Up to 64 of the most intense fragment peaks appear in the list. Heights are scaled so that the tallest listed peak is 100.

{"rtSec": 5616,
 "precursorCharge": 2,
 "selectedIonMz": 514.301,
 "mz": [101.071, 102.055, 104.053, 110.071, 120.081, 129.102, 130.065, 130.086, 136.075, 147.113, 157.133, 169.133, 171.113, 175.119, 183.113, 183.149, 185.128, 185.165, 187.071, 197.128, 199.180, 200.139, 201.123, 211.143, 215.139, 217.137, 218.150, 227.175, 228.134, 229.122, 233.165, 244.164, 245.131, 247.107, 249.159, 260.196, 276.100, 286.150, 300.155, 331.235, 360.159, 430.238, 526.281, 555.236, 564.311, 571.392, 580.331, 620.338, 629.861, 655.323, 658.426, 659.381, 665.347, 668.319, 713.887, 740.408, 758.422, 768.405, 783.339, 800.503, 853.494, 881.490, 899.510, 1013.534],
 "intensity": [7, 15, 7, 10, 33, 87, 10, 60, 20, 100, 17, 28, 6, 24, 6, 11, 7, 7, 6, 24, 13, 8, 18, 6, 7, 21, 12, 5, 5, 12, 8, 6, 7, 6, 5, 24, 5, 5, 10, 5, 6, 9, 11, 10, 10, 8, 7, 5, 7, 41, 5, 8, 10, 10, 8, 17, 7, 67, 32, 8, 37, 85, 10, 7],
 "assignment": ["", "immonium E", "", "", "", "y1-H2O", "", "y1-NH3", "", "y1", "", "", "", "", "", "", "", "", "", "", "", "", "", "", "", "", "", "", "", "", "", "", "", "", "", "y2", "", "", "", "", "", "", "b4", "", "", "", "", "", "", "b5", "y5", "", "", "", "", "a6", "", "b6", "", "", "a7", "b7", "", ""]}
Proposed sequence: C(+39.99)IIRELLK
Assignment confidence: favoured
Neutral mass: 1026.587 Da

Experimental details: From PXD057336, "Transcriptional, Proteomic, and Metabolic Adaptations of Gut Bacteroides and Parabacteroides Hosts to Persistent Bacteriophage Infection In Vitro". Cleavage enzyme: trypsin. Instrument: Orbitrap Exploris 480; fragmentation: HCD.